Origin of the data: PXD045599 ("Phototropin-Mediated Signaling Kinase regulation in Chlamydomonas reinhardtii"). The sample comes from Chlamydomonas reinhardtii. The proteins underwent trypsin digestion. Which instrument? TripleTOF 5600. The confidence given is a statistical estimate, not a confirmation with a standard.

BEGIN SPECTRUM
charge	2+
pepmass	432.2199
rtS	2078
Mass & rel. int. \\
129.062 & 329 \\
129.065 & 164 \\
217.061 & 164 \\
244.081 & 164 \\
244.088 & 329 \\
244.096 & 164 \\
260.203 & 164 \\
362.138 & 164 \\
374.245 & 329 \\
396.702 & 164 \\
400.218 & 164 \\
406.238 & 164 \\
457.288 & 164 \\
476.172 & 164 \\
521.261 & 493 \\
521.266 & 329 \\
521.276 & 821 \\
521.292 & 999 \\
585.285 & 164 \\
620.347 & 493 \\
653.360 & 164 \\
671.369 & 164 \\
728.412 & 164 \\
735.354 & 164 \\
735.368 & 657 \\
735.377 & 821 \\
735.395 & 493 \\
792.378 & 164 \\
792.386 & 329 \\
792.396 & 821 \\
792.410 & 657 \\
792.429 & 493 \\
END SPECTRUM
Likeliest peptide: AGDVM(ox)NIK, probability 99%
Formula: C35H62N10O13S | Calculated mass: 862.4219 Da | Matched intensity: 35% | Backbone bonds with an ion: 5 of 7 | Order taken from the database: N6-K8
Peak assignments: 129.065 is b2; 244.096 is b3; 362.138 is int. DVM(ox); 374.245 is y3; 396.702 is y7++; 400.218 is p-CH4SO++; 521.276 is y4; 620.347 is y5; 735.368 is y6; 792.396 is y7